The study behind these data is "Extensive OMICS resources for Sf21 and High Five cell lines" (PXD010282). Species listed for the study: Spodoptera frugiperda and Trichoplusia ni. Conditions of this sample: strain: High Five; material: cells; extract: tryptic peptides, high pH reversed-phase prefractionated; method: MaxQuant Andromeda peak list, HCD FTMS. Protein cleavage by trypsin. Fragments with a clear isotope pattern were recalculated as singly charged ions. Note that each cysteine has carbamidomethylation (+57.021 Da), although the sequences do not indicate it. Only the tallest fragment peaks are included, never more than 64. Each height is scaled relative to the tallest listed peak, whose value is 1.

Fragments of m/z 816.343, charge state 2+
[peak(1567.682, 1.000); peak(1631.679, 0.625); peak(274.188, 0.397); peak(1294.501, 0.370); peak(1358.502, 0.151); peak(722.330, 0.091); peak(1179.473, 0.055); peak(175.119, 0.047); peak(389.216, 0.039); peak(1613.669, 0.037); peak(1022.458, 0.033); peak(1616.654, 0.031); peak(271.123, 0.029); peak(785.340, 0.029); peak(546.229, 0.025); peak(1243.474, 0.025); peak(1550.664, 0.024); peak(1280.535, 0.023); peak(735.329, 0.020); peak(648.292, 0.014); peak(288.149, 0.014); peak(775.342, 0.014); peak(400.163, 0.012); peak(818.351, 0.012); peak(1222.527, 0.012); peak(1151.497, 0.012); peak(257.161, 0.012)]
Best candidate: MREEGFM[Oxidation]SGSDDVR
Match confidence: secure
PTMs: oxidation on M7
Theoretical neutral mass: 1630.6716 Da
Matched intensity: 60%
Cleavages seen: 6 of 13
Observed mass: 1630.671 Da
Stretches of unproven order: M1-R2, E3-M7, G9-D11
Ions assigned: 175.119 (y1) | 274.188 (y2) | 389.216 (y3) | 648.292 (y6) | 735.329 (y7) | 288.149 (b2) | 1243.474 (b11) | 1358.502 (b12) | 257.161 (y2-NH3) | 1022.458 (y10-CH4SO) | 1151.497 (y11-CH4SO) | 1280.535 (y12-CH4SO) | 271.123 (b2-NH3) | 400.163 (b3-NH3) | 1179.473 (b11-CH4SO) | 1294.501 (b12-CH4SO) | 1631.679 (parent)